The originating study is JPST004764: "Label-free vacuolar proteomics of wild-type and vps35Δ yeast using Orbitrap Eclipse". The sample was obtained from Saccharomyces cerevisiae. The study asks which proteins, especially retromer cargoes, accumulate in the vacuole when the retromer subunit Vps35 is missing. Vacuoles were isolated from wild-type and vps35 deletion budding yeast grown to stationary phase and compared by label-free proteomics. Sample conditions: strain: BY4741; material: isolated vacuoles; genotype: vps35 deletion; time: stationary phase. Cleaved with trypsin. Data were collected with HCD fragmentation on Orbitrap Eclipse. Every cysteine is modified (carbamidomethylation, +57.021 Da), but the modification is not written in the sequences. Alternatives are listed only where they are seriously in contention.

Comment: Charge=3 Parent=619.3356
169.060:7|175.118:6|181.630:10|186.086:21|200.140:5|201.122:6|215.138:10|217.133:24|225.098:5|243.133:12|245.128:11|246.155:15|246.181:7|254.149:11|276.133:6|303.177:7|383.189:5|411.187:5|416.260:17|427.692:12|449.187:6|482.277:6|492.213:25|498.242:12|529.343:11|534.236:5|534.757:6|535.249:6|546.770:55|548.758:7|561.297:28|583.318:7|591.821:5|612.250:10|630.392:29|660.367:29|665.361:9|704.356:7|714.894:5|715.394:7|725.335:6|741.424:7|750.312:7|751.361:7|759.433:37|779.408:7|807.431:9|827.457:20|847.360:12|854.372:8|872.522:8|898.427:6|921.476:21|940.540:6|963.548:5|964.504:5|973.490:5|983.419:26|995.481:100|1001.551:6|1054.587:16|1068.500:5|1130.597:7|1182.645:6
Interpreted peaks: y7 = 827.457, y8 = 940.540, y9 = 1054.587, y10 = 1182.645, y10(2+) = 591.821, y11(2+) = 665.361, y12(2+) = 714.894, y13(2+) = 779.408, b2 = 186.086, y10-NH3(2+) = 583.318, b2-NH3 = 169.060, b4-NH3 = 411.187, b8-H2O = 898.427, y12(2+) M+1 = 715.394
Match: ANIEVFQNLSELHTLK
Match confidence: probable
Modified residues: none
Chemical formula: C83H134N22O26
Calculated mass: 1854.9840 Da
Matched intensity: 15%
Cleavages seen: 8 of 15
Protein's organism: Saccharomyces cerevisiae